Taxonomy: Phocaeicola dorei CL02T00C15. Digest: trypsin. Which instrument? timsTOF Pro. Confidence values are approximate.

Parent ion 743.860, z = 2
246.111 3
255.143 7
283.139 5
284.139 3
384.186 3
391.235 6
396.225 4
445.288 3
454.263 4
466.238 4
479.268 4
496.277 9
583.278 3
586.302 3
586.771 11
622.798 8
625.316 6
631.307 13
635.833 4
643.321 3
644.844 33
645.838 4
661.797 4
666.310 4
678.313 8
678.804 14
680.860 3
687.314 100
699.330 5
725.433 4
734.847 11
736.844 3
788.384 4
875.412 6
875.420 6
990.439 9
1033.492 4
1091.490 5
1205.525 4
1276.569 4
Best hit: IPANTDSYEFTTK, probability 99%
Mods: none | Molecular formula: C66H99N15O24 | Calculated mass: 1485.6987 Da | Matched intensity: 58% | Bond coverage: 9 of 12 | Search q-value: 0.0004 | Order not shown by the fragments: F10-K13
Labelled peaks:
246.111 3 unknown
255.143 7 unknown
283.139 5 int(PAN)
284.139 3 unknown
384.186 3 int(PANT)
391.235 6 unknown
396.225 4 b(4)
445.288 3 unknown
454.263 4 unknown
466.238 4 unknown
479.268 4 unknown
496.277 9 y(4)
583.278 3 unknown
586.302 3 unknown
586.771 11 unknown
622.798 8 unknown
625.316 6 y(5)
631.307 13 unknown
635.833 4 unknown
643.321 3 unknown
644.844 33 unknown
645.838 4 unknown
661.797 4 unknown
666.310 4 unknown
678.313 8 y(12)-H2O++
678.804 14 y(12)-NH3++
680.860 3 unknown
687.314 100 y(12)++
699.330 5 b(7)
725.433 4 unknown
734.847 11 precursor-H2O++
736.844 3 unknown
788.384 4 y(6)
875.412 6 y(7)
875.420 6 unknown
990.439 9 y(8)
1033.492 4 unknown
1091.490 5 y(9)
1205.525 4 y(10)
1276.569 4 y(11)